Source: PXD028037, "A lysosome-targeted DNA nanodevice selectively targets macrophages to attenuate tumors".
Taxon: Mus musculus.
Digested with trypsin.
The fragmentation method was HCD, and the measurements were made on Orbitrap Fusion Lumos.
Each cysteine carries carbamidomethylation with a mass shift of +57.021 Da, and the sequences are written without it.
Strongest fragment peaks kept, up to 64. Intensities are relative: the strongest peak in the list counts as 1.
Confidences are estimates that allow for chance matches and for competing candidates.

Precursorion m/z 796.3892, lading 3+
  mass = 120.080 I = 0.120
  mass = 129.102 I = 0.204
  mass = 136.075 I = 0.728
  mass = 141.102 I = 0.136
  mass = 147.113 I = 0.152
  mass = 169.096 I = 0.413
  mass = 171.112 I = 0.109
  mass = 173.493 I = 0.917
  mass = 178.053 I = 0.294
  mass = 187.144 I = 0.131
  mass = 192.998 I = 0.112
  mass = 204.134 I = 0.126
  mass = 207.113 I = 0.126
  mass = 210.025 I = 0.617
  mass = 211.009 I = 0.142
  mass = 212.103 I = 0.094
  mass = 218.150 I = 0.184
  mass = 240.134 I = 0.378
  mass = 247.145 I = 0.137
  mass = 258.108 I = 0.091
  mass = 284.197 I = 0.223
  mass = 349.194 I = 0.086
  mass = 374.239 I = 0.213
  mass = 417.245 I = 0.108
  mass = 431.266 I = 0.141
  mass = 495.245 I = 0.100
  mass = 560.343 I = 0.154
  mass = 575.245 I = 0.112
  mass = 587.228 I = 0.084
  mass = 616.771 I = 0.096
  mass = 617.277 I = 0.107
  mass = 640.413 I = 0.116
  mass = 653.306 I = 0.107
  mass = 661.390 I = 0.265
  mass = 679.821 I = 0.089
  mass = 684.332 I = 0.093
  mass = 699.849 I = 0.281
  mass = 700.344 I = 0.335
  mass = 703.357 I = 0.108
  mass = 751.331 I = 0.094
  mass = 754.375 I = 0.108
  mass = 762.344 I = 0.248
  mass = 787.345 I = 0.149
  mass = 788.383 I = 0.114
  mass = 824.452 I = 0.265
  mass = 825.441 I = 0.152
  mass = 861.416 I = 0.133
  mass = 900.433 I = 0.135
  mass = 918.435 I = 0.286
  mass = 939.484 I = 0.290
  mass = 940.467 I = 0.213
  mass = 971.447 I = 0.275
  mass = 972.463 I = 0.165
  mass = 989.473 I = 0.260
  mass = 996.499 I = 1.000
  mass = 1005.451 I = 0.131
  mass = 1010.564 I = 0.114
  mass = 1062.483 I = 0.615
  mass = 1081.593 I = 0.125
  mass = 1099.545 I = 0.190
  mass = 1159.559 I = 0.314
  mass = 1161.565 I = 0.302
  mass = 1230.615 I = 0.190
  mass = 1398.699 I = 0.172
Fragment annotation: {"147.113": "y1", "218.150": "y2", "374.239": "y4", "560.343": "y6", "661.390": "y7", "824.452": "y8", "939.484": "y9", "996.499": "y10", "1159.559": "y11", "1230.615": "y12", "1398.699": "y14", "699.849": "y14^2", "617.277": "b7", "918.435": "b10", "989.473": "b11", "129.102": "y1-H2O", "212.103": "b3-H2O", "787.345": "b9-H2O", "900.433": "b10-H2O", "971.447": "b11-H2O", "972.463": "b11-NH3", "141.102": "internal AP-CO", "169.096": "internal AP", "171.112": "internal VA", "240.134": "internal APA", "575.245": "internal PAAYGD", "136.075": "immonium Y"}
Top hit: AASAMQGTSLAPAAYGDYTSVGVAK (confidence 99%)
Calculated monoisotopic mass: 2386.1475 Da
Error: -0.7 ppm
Bonds covered: 13 of 24
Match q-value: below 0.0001
Species: Mus musculus
Stretches of unproven order: A1-G7, T8-L10, P12-A13, S20-V21, G22-V23